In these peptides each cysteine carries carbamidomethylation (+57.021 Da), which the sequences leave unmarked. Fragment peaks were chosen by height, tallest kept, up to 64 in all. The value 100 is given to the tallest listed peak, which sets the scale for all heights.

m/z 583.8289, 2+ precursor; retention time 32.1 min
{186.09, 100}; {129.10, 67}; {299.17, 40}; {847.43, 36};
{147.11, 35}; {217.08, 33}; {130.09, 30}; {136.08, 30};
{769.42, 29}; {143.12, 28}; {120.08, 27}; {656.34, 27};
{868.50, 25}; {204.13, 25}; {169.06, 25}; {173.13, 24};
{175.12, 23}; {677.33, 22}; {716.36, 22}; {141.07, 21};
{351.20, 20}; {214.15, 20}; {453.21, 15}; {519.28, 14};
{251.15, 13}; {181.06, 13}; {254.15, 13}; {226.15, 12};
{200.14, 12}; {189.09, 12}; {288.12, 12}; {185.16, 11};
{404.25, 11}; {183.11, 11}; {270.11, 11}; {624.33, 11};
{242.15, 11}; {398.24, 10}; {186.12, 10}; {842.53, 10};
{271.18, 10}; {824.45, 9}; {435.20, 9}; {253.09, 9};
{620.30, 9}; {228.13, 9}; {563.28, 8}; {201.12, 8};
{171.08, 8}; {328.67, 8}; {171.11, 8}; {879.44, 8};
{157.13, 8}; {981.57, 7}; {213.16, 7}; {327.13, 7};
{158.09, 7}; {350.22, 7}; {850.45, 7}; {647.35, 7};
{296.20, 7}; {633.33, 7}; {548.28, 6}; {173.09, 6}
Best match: ANIVIHDSIGK
Est. probability: 0.99
Modifications: none; Monoisotopic mass: 1165.6455 Da; Error: -1.9 ppm; Backbone bonds with an ion: 9 of 10; Precursor neutral mass: 1165.643 Da
Ions assigned:
y(1)-H2O	129.10
y(1)-NH3	130.09
y(1)	147.11
a(2)	158.09
b(2)-NH3	169.06
b(2)	186.09
y(2)-H2O	186.12
y(2)	204.13
a(3)	271.18
b(3)	299.17
y(6)(2+)	328.67
int. VIH	350.22
b(4)	398.24
y(4)	404.25
int. IHDS	453.21
y(5)	519.28
y(6)	656.34
y(7)	769.42
b(8)	850.45
y(8)	868.50
y(9)	981.57

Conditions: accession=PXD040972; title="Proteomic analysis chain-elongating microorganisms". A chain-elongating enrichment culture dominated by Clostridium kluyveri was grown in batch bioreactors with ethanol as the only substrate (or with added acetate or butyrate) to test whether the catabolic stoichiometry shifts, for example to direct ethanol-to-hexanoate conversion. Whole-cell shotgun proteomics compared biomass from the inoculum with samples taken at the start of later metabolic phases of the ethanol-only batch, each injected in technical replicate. Recorded for this sample: organism: Clostridium kluyveri-dominated enrichment culture; material: cell pellet; medium: mineral medium. Digested with trypsin. The peptide ions were fragmented by HCD; the mass spectrometer was Q Exactive.